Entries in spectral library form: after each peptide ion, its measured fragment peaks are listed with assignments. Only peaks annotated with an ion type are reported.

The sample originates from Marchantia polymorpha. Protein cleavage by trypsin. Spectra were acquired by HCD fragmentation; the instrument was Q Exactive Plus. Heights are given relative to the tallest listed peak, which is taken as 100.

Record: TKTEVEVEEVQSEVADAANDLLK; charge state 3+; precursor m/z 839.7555
1) (101.071,15) immonium Q
2) (102.055,17) immonium E
3) (129.102,21) y1-H2O
4) (147.113,16) y1
5) (171.113,7) int VA
6) (201.123,12) int EV-CO
7) (217.081,18) int SE
8) (228.134,14) int VQ
9) (229.118,18) int EV
10) (230.148,13) b2
11) (259.091,10) int EE
12) (260.196,12) y2
13) (316.149,11) int SEV
14) (358.158,12) int EVE
15) (373.279,8) y3
16) (488.306,9) y4
17) (523.253,10) b9^2
18) (559.307,17) b5
19) (602.351,16) y5
20) (671.322,10) b6-NH3
21) (673.389,27) y6
22) (678.339,9) y13-H2O^2
23) (680.333,9) b12^2
24) (688.351,14) b6
25) (735.848,9) b13-H2O^2
26) (744.424,31) y7
27) (787.417,19) b7
28) (859.451,65) y8
29) (916.460,16) b8
30) (930.488,100) y9
31) (1029.557,49) y10
32) (1045.502,42) b9
33) (1144.571,26) b10
34) (1158.601,12) y11
35) (1245.628,33) y12
36) (1272.630,10) b11
Confidence: firm

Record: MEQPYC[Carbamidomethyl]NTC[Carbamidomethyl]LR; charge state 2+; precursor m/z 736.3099
1) (101.071,34) immonium Q
2) (104.053,9) immonium M
3) (136.076,7) immonium Y
4) (175.119,14) y1
5) (233.095,15) a2
6) (258.108,6) int EQ
7) (261.090,24) b2
8) (389.146,11) b3
9) (448.231,5) y3
10) (542.239,22) y8^2
11) (549.275,5) y4
12) (597.262,27) y9-H2O^2
13) (663.322,10) y5
14) (823.349,14) y6
15) (986.413,14) y7
16) (1066.443,5) y8-NH3
17) (1083.470,100) y8
18) (1194.479,4) y9-NH3
19) (1211.511,7) y9
Confidence: firm

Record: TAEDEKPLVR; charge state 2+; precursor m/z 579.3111
1) (102.055,10) immonium E
2) (145.097,83) a2
3) (173.092,75) b2
4) (175.119,49) y1
5) (201.086,5) int AE
6) (245.077,9) int ED
7) (302.134,13) b3
8) (362.229,6) y6-H2O^2
9) (371.234,8) y6^2
10) (374.118,5) int EDE
11) (399.151,5) b4-H2O
12) (417.161,15) b4
13) (428.748,15) y7^2
14) (445.155,5) int AEDE
15) (484.262,35) y8-H2O^2
16) (484.324,100) y4
17) (493.269,59) y8^2
18) (528.787,40) y9^2
19) (546.203,11) b5
20) (570.307,17) parent-H2O^2
21) (612.418,36) y5
22) (741.460,37) y6
23) (856.486,50) y7
24) (967.511,8) y8-H2O
25) (985.529,60) y8
26) (1056.570,5) y9
Confidence: firm